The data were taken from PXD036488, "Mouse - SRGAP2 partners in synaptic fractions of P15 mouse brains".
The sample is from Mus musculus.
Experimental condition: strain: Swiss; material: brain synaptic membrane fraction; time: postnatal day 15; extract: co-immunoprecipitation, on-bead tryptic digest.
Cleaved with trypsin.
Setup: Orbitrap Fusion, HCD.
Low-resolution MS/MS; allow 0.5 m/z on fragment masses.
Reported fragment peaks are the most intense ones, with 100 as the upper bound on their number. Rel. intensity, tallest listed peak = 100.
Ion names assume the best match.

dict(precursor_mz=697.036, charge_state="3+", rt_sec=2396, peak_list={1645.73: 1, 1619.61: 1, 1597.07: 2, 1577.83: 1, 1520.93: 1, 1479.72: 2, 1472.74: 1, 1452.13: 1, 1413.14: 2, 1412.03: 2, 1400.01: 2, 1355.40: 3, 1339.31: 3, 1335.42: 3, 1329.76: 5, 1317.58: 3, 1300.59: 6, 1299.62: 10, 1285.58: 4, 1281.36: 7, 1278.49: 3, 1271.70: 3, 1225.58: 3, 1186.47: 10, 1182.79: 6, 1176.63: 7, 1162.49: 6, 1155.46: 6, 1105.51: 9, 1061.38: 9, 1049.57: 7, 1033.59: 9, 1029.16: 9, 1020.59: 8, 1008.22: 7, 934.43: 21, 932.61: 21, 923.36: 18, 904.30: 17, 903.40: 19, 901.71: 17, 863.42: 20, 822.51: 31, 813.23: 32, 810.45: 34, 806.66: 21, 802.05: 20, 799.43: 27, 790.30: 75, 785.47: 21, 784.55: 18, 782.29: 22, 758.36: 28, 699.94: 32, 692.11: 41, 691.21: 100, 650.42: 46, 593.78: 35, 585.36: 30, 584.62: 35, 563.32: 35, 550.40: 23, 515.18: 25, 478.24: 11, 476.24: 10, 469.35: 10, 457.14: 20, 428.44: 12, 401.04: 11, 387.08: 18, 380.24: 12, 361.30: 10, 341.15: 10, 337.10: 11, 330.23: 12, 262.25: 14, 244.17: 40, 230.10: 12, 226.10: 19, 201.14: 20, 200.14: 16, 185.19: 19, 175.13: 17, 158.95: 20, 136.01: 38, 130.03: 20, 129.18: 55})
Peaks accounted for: {"175.13": "y(1)", "226.10": "b(2)-H2O", "244.17": "b(2)", "262.25": "y(2)", "361.30": "y(3)", "457.14": "b(8)++", "476.24": "y(4)", "550.40": "b(10)++", "563.32": "y(5)", "593.78": "b(11)++", "650.42": "b(12)++", "699.94": "b(13)++", "784.55": "b(7)", "790.30": "y(7)", "903.40": "y(8)", "923.36": "y(17)++", "1105.51": "y(10)", "1176.63": "y(11)", "1186.47": "b(11)", "1299.62": "b(12)", "1300.59": "b(12) iso1"}
Top hit: KDRLALSEADSLVQSDVSR
Est. probability: 99%
Bonds covered: 13 of 18; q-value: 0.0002; Protein match: Mitochondrial import inner membrane translocase subunit Tim29 (Timm29, Q8BGX2); Stretches of unproven order: K1-D2, R3-S7